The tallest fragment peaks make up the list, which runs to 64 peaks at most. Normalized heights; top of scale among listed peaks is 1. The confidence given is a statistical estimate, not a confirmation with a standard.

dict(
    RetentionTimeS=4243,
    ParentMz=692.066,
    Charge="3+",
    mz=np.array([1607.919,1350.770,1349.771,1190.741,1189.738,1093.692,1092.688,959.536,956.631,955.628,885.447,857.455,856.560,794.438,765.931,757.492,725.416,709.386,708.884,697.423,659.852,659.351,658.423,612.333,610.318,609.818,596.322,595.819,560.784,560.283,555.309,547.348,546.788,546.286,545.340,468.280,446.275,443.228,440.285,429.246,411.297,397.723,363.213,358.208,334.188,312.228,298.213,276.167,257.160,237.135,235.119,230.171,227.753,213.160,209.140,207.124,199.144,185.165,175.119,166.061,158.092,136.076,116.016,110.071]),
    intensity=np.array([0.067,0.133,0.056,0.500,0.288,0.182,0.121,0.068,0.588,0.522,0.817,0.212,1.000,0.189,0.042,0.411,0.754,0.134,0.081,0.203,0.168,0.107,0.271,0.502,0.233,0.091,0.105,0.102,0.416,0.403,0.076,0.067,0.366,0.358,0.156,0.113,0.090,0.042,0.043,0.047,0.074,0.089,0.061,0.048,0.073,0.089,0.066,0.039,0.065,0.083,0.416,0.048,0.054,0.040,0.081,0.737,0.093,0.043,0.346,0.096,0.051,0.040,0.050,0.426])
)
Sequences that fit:
- (tmtpro)-YSGLC(cam)PHVVVLVATVR [0.99]
PTMs: a TMTpro tag on the N-terminus and carbamidomethylation on C5
Theoretical neutral mass: 2073.1730 Da
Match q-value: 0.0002
Protein: C-1-tetrahydrofolate synthase, cytoplasmic (MTHFD1, P11586)
Location: 687-702
Measured neutral mass: 2073.176 Da
Peak identities: 175.12 = y1, 446.28 = y4, 545.34 = y5, 658.42 = y6, 757.49 = y7, 856.56 = y8, 955.63 = y9, 1092.69 = y10, 1189.74 = y11, 1349.77 = y12, 468.28 = b1, 555.31 = b2, 612.33 = b3, 725.42 = b4, 885.45 = b5, 560.28 = b7^2+, 609.82 = b8^2+, 659.35 = b9^2+, 708.88 = b10^2+, 158.09 = y1-17, 257.16 = y2-17, 358.21 = y3-17, 429.25 = y4-17, 440.29 = a1, 697.42 = a4, 857.46 = a5, 185.17 = int VL-28, 199.14 = int VV, 207.12 = int PH-28, 209.14 = int HV-28, 213.16 = int VL, 235.12 = int PH, 237.14 = int HV, 298.21 = int VVV, 312.23 = int VVL, 334.19 = int PHV, 411.30 = int VVVL, 110.07 = imm. H, 136.08 = imm. Y, 560.78 = b7^2+ isotope, 659.85 = b9^2+ isotope, 709.39 = b10^2+ isotope, 956.63 = y9 isotope

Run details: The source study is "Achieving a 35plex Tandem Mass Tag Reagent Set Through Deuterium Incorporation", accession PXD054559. The biological material was derived from Homo sapiens. Recorded for this sample: material: cells. Proteolysis: trypsin. The peptide ions were fragmented by HCD.